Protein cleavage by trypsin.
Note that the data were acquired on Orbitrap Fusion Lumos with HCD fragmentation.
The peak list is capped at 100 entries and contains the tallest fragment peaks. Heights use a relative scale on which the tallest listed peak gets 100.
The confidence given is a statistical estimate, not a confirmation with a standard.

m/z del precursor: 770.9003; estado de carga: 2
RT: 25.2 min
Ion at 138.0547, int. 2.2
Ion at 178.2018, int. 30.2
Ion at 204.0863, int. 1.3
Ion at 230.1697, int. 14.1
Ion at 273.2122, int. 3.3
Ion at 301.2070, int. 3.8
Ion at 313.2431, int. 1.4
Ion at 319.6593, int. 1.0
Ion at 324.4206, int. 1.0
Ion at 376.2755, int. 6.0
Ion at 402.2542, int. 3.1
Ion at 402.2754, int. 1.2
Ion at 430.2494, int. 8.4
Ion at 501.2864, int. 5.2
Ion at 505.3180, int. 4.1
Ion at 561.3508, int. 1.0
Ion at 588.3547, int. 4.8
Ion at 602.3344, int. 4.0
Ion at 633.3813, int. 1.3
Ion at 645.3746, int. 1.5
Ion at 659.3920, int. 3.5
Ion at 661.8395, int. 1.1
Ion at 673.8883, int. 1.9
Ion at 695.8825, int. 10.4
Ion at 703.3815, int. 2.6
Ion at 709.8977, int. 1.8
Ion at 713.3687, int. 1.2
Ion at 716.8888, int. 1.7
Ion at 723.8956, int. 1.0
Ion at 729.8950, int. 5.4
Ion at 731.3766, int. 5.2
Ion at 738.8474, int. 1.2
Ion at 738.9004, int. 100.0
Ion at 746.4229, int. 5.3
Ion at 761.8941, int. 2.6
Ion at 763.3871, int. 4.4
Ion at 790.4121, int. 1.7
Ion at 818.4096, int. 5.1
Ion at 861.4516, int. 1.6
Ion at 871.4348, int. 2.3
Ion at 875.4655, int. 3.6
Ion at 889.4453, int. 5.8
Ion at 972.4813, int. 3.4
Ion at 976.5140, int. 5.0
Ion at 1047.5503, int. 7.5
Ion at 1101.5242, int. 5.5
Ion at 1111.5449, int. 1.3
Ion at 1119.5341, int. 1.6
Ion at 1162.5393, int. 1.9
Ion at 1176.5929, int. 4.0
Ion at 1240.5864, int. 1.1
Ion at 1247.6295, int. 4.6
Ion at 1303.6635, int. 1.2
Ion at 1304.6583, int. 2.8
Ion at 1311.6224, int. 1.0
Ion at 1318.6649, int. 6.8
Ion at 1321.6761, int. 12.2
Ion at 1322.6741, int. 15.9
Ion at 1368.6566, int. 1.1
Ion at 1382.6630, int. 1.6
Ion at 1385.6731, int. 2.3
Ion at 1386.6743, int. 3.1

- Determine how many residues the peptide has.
  Number of residues: 10.

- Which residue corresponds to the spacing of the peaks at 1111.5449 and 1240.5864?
  Between the peaks lies a gap of 129.0415, matching glutamate (E), for which the residue mass is 129.0426.

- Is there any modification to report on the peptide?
  Yes. The peptide carries the following: a TMT 6/10/11-plex tag on the N-terminus, oxidation on M8 and a TMT 6/10/11-plex tag on K10.

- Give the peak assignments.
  [(376.2755, "y1"), (505.3180, "y2"), (1111.5449, "y8"), (1240.5864, "y9"), (301.2070, "b1"), (430.2494, "b2"), (501.2864, "b3"), (602.3344, "b4"), (731.3766, "b5"), (818.4096, "b6"), (889.4453, "b7"), (588.3547, "y3-CH4SO"), (659.3920, "y4-CH4SO"), (746.4229, "y5-CH4SO"), (875.4655, "y6-CH4SO"), (976.5140, "y7-CH4SO"), (1047.5503, "y8-CH4SO"), (1176.5929, "y9-CH4SO"), (713.3687, "b5-H2O"), (871.4348, "b7-H2O"), (972.4813, "b8-CH4SO"), (1101.5242, "b9-CH4SO"), (273.2122, "a1"), (402.2542, "a2"), (703.3815, "a5"), (790.4121, "a6"), (861.4516, "a7"), (738.9004, "precursor-CH4SO++"), (761.8941, "precursor-H2O++"), (230.1697, "cleaved tag")]

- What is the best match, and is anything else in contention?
  (tmt)-AEATESAM(ox)EK(tmt)
Match confidence: firm, 99%

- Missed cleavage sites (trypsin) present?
  None present.

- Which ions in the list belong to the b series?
  b1, b2, b3, b4, b5, b6 and b7.

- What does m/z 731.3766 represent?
  The peak at m/z 731.3766 belongs to b5, i.e. the first 5 residues (AEATE), charge 1+.